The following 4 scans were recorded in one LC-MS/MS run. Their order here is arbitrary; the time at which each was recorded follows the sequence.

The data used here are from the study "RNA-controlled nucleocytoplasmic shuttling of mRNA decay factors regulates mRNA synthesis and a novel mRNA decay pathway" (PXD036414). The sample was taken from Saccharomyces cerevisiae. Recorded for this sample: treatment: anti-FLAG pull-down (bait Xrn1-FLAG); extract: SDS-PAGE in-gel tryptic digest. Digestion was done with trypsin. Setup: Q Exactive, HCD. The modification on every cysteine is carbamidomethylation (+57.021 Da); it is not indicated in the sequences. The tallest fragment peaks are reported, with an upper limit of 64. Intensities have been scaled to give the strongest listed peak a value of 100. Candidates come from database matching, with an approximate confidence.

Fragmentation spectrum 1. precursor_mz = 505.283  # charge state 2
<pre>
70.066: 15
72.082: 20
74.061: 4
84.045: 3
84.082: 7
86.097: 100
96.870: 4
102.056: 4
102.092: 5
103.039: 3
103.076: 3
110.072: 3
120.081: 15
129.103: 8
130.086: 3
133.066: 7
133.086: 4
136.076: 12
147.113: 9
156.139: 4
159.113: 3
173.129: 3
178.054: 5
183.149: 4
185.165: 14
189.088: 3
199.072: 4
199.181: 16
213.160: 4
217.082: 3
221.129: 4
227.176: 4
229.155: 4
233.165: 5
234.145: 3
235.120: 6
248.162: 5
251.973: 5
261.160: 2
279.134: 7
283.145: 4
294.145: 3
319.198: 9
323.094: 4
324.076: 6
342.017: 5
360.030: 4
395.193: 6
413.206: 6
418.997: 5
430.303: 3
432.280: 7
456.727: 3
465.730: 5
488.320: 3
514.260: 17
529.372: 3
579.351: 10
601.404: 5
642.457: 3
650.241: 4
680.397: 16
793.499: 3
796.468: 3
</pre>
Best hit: ESITFLATK
Probability: 0.99
Peak annotations: y1 +K at 147.11; y2 +T at 248.16; y3 +A at 319.20; y4 +L at 432.28; y5 +F at 579.35; y6 +T at 680.40; b2 +ES at 217.08; y1-H2O at 129.10; y1-NH3 at 130.09; b2-H2O at 199.07; b4-H2O at 413.21; a1 at 102.06; a2 at 189.09; int FL-CO at 233.17; int FL at 261.16; imm. T at 74.06; imm. E-H2O at 84.05; imm. K-NH3 at 84.08; imm. L/I at 86.10; imm. F at 120.08
RT (min): 83.9

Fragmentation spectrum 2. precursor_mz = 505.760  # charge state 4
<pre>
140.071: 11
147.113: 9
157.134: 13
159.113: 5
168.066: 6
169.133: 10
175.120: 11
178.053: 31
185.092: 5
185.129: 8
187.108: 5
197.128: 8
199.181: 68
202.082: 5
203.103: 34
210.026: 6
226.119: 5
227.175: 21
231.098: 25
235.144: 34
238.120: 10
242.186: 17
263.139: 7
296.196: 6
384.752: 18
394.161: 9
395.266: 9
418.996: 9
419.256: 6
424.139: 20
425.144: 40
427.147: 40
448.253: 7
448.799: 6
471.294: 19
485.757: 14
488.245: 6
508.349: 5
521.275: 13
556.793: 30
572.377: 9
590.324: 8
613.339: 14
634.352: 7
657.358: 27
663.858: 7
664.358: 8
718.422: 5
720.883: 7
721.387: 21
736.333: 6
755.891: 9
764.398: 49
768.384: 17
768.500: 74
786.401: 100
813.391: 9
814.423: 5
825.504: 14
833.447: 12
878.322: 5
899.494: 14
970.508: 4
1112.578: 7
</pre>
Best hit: TEYVSNTIAAHDNTSLKR
Probability: 0.99
Peak annotations: y1 +R at 175.12; y6 at 718.42; y7 +D at 833.45; y8 +H at 970.51; y8 2+ at 485.76; y9 2+ +A at 521.28; y10 +A at 1112.58; y10 2+ at 556.79; y11 2+ +I at 613.34; y12 2+ +T at 663.86; y13 2+ +N at 720.88; y14 2+ +S at 764.40; b2 +TE at 231.10; b3 +Y at 394.16; y14-NH3 2+ at 755.89; a2 at 203.10; y12 2+ 13C at 664.36
RT (min): 66.5

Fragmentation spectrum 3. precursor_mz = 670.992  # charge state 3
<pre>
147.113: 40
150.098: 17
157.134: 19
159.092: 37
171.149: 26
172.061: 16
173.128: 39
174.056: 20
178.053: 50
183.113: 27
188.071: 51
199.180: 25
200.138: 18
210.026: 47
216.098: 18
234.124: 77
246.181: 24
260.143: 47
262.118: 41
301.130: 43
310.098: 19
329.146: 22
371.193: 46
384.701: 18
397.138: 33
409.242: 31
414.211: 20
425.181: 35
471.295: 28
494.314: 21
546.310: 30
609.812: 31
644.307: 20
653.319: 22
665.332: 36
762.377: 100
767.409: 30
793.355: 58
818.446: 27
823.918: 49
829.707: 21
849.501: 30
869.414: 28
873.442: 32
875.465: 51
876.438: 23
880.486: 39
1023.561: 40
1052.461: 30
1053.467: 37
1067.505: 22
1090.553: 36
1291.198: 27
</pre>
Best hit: KFDECIQNTITDHYVK
Probability: 0.99
Peak annotations: y1 +K at 147.11; y2 +V at 246.18; y3 +Y at 409.24; y6 +TDH at 762.38; y7 +I at 875.47; y9 +NT at 1090.55; y10 2+ +Q at 609.81; b6 at 793.36; y5-NH3 at 644.31
RT (min): 81.1

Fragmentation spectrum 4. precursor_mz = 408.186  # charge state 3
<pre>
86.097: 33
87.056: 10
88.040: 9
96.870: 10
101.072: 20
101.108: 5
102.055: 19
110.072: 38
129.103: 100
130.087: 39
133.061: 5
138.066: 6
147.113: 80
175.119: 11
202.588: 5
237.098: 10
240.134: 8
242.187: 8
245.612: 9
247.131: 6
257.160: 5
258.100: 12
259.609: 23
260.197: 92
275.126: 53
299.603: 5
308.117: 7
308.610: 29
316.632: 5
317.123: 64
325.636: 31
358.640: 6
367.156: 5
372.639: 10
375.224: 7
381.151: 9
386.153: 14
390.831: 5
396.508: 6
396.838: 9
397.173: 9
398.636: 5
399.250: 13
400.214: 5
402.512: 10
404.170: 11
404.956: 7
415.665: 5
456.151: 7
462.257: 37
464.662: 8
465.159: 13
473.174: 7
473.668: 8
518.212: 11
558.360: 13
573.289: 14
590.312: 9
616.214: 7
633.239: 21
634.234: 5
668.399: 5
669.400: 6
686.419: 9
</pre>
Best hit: HHENDQSDIK
Probability: 0.99
Peak annotations: y1 +K at 147.11; y2 +I at 260.20; y3 +D at 375.22; y4 +S at 462.26; y5 +Q at 590.31; b2 +HH at 275.13; b2 2+ at 138.07; b3 +E at 404.17; b3 2+ at 202.59; b4 +N at 518.21; b4 2+ at 259.61; b5 +D at 633.24; b5 2+ at 317.12; b6 2+ +Q at 381.15; y1-H2O at 129.10; y1-NH3 at 130.09; y2-H2O at 242.19; y5-NH3 at 573.29; b3-H2O at 386.15; b5-NH3 at 616.21; b5-H2O 2+ at 308.12; b5-NH3 2+ at 308.61; b6-NH3 2+ at 372.64; b7-H2O 2+ at 415.67; b8-H2O 2+ at 473.17; b8-NH3 2+ at 473.67; a2 at 247.13; precursor-NH3 3+ at 402.51; imm. L/I at 86.10; imm. N at 87.06; imm. D at 88.04; imm. Q at 101.07; imm. K at 101.11; imm. E at 102.06; imm. H at 110.07
RT (min): 41.6